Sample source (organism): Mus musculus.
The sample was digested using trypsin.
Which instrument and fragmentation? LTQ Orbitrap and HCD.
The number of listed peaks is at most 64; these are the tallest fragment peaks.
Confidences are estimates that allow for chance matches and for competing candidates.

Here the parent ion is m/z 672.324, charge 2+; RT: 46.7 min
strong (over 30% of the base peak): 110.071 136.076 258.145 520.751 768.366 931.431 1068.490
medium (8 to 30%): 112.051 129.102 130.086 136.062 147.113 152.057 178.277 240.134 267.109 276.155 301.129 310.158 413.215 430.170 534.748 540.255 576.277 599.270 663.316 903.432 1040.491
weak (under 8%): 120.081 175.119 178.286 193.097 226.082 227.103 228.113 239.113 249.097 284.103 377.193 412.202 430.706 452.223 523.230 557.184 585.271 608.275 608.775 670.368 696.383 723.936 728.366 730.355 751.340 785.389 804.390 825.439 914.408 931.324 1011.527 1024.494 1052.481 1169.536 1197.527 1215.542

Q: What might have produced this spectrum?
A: YGYRLDYHEK (prob. 99%)

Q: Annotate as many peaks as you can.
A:
110.071 imm(H)
129.102 y_1-H2O
130.086 y_1-NH3
136.076 imm(Y)
147.113 y_1
193.097 a_2
239.113 HE-CO internal
249.097 HE-H2O internal
258.145 y_2-H2O
267.109 HE internal
276.155 y_2
301.129 YH internal
377.193 GYR internal
413.215 y_3
430.170 YHE internal
523.230 b_4-NH3
534.748 b_8^2
540.255 b_4
576.277 y_4
599.270 b_9^2
663.316 precursor-H2O^2
751.340 b_6-NH3
768.366 b_6
804.390 y_6
903.432 a_7
914.408 b_7-NH3
931.431 b_7
1040.491 a_8
1068.490 b_8
1169.536 a_9
1197.527 b_9